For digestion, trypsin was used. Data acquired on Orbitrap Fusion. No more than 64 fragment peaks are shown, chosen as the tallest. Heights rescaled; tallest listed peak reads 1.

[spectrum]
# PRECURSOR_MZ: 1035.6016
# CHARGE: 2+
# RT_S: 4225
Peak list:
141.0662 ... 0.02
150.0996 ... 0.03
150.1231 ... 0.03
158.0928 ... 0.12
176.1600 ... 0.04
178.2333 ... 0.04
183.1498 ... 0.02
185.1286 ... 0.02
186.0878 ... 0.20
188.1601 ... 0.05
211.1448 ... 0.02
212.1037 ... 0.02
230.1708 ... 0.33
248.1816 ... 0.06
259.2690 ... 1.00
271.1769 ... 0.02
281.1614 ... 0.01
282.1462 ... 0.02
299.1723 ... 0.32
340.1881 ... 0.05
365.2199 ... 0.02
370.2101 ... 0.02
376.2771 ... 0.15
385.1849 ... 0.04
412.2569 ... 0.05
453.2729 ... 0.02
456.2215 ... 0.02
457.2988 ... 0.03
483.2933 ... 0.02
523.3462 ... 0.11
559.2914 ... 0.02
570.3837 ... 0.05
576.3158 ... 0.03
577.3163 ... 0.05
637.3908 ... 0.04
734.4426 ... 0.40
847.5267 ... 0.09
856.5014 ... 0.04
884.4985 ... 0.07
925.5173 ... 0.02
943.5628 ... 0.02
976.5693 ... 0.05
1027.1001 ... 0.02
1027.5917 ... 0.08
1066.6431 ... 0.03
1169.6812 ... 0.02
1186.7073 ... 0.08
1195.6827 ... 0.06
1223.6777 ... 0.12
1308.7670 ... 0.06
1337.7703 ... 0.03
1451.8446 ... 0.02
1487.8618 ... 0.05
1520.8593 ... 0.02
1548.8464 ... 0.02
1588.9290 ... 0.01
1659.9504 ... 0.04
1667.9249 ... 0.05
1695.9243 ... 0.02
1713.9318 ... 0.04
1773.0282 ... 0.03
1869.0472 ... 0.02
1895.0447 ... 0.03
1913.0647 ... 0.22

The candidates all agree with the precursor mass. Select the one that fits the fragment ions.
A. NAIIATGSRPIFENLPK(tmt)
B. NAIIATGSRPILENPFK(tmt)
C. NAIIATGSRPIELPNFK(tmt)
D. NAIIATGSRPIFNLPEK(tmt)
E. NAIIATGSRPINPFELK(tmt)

(C)
In terms of matched b and y ions, the counts are 8 for A, 10 for B, 13 for C, 8 for D and 8 for E.

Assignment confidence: 0.99
Ion assignments: 158.0928 is a2 | 186.0878 is b2 | 230.1708 is cleaved tag | 271.1769 is a3 | 281.1614 is b3-H2O | 282.1462 is b3-NH3 | 299.1723 is b3 | 340.1881 is PIE internal | 376.2771 is y1 | 412.2569 is b4 | 453.2729 is PIEL internal | 483.2933 is b5 | 523.3462 is y2 | 637.3908 is y3 | 734.4426 is y4 | 847.5267 is y5 | 856.5014 is a9 | 884.4985 is b9 | 976.5693 is y6 | 1169.6812 is y8-NH3 | 1186.7073 is y8 | 1195.6827 is a12 | 1223.6777 is b12